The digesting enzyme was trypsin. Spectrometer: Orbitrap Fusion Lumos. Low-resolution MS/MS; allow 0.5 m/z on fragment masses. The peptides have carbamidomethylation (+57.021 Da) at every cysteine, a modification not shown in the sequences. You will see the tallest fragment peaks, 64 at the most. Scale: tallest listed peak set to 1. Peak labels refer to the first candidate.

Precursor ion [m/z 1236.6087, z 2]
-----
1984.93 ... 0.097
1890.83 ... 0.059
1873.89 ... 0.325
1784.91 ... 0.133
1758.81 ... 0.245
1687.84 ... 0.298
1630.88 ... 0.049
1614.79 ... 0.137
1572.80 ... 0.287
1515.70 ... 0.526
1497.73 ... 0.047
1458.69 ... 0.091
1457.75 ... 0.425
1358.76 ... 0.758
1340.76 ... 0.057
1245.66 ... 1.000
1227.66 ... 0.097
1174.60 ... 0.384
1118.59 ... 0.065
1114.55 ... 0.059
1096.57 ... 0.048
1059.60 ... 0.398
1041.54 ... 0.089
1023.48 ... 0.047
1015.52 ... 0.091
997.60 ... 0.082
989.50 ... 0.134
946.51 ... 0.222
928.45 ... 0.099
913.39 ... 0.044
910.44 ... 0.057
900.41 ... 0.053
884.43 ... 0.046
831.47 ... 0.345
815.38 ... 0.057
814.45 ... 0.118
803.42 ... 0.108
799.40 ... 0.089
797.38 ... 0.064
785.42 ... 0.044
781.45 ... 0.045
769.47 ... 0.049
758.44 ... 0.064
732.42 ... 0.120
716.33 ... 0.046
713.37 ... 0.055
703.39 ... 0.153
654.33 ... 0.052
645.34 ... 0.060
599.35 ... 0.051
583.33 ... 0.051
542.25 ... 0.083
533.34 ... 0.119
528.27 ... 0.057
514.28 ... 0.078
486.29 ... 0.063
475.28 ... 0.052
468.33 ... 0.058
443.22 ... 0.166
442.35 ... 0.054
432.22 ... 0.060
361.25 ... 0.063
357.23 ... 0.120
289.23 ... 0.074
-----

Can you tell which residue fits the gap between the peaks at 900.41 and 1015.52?
The gap equals 115.11 and corresponds to aspartate (D), which has a residue mass of 115.03.

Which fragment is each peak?
361.25 [y3 +GER] | 432.22 [y4 +A] | 533.34 [y5 +T] | 703.39 [y7 +GL] | 831.47 [y8 +Q] | 946.51 [y9 +D] | 1059.60 [y10 +L] | 1174.60 [y11 +D] | 1245.66 [y12 +A] | 1358.76 [y13 +I] | 1457.75 [y14 +V] | 1572.80 [y15 +D] | 1687.84 [y16 +D] | 1758.81 [y17 +A] | 1873.89 [y18 +D] | 357.23 [b4] | 599.35 [b6 +IE] | 785.42 [b8 +DA] | 900.41 [b9 +D] | 1015.52 [b10 +D] | 1114.55 [b11 +V] | 814.45 [y8-NH3] | 1041.54 [y10-H2O] | 1340.76 [y13-H2O] | 1984.93 [y19-H2O] | 997.60 [b10-H2O] | 1096.57 [b11-H2O] | 442.35 [a5] | 928.45 [y9-H2O or y18-H2O^2] | 815.38 [y8-NH3 isotope] | 1458.69 [y14 isotope]

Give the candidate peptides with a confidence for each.
LSVGIEDADDVIADLDQGLTAGER [99%]

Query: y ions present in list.
y3, y4, y5, y7, y8, y9, y10, y11, y12, y13, y14, y15, y16, y17 and y18.

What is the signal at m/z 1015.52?
The ion b10 gives the peak at m/z 1015.52; it corresponds to the first 10 residues (LSVGIEDADD), charge 1+.

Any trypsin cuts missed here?
None were missed.